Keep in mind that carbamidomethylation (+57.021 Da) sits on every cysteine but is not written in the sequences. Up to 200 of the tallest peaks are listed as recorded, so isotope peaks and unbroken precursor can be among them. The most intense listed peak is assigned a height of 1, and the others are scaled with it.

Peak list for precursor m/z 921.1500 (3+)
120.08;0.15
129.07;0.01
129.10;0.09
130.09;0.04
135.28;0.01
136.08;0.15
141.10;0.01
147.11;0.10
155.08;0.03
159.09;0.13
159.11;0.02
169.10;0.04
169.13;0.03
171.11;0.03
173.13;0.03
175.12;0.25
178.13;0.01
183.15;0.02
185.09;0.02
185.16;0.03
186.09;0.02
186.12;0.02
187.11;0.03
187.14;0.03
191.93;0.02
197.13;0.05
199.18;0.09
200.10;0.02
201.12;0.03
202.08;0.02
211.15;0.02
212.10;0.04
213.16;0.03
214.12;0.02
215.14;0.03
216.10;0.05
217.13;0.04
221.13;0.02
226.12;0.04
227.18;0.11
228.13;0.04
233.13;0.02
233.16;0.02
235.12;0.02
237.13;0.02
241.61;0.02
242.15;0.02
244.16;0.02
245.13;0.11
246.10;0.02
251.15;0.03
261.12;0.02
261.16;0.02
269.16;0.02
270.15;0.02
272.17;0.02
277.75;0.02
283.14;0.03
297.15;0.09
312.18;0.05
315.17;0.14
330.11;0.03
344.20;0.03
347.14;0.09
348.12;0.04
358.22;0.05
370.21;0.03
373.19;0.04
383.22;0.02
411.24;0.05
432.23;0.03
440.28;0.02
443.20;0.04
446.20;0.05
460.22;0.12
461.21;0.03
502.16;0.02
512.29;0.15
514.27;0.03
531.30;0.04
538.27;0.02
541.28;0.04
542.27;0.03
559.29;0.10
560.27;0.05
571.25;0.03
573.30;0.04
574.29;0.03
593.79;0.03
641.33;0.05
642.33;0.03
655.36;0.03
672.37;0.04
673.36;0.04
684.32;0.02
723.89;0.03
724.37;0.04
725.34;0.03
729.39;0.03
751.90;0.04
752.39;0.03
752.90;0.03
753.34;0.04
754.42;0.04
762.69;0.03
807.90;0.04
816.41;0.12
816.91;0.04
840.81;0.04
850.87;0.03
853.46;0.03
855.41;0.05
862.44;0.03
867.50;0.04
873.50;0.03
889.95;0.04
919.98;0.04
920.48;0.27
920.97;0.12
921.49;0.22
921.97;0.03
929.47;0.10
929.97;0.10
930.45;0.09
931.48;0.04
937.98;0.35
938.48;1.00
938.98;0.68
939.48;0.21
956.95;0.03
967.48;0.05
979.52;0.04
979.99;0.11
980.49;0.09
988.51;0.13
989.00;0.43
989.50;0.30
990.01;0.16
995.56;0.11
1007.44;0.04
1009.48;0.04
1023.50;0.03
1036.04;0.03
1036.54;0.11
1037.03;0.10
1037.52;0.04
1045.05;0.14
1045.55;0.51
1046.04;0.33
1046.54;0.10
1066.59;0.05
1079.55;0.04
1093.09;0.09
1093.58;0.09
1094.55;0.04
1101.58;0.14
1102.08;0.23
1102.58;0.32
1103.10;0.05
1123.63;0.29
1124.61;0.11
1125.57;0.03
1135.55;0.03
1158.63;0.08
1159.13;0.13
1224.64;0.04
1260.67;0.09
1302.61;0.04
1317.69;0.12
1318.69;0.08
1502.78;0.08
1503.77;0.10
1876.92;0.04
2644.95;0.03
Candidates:
1) VSQMLILTPFQ(deam)GQGHGAQLLETVHR (0.98)
Mass error: -3.6 ppm
From protein: Histone acetyltransferase type B catalytic subunit (HAT1, O14929)
Species: Homo sapiens
Ion assignments: 938.48 is y17^2, 938.98 is y17^2 iso1, 1045.55 is y19^2, 989.00 is y18^2, 1046.04 is y19^2 iso1, 1102.58 is y20^2 iso1, 989.50 is y18^2 iso1, 1123.63 is y10, 175.12 is y1, 1102.08 is y20^2, 939.48 is y17^2 iso2, 990.01 is y18^2 iso2, 512.29 is y4, 120.08 is imm F, 315.17 is b3, 1159.13 is y21^2 iso1, 460.22 is int SQML, 816.41 is y15^2, 1317.69 is y12, 227.18 is int LI, 1036.54 is y19-H2O^2, 995.56 is y8, 979.99 is y18-H2O^2, 245.13 is int ML, 1037.03 is y19-NH3^2, 1503.77 is y14 iso1, 559.29 is b5, 929.97 is y17-H2O^2 iso1, 929.47 is y17-H2O^2, 1046.54 is y19^2 iso2, 980.49 is y18-H2O^2 iso1, 297.15 is b3-H2O, 1093.09 is y20-H2O^2, 1093.58 is y20-NH3^2, 347.14 is int SQM, 1260.67 is y11, 199.18 is int LI-CO, 1502.78 is y14, 1158.63 is y21^2, 1318.69 is y12 iso1, 216.10 is int SQ, 446.20 is b4, 641.33 is y5, 312.18 is y2, 411.24 is y3, 358.22 is int MLI, 1066.59 is y9, 197.13 is int LT-H2O, 816.91 is y15^2 iso1, 754.42 is y6, 217.13 is int ML-CO, 751.90 is y14^2, 1876.92 is b18-H2O, 541.28 is b5-H2O, 807.90 is y15-NH3^2, 531.30 is a5, 672.37 is b6, 867.50 is y7, 373.19 is int QML, 889.95 is y16^2, 169.10 is b2-H2O, 542.27 is b5-NH3, 187.11 is b2, 187.14 is int LT-CO, 201.12 is int TV, 1125.57 is b21^2, 655.36 is b6-NH3, 173.13 is int TV-CO, 370.21 is int GAQL, 642.33 is y5 iso1, 215.14 is int LT, 159.11 is a2, 242.15 is int QL, 186.09 is int GQ, 200.10 is int AQ, 237.13 is int VH, 129.07 is int GA

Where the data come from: The analysed material came from Homo sapiens. Conditions of this sample: run type: fraction series; strain: HEK293; material: cells; dose: 250 µg peptide; fraction: 06. The protease here was trypsin. Note that fragmentation was by HCD.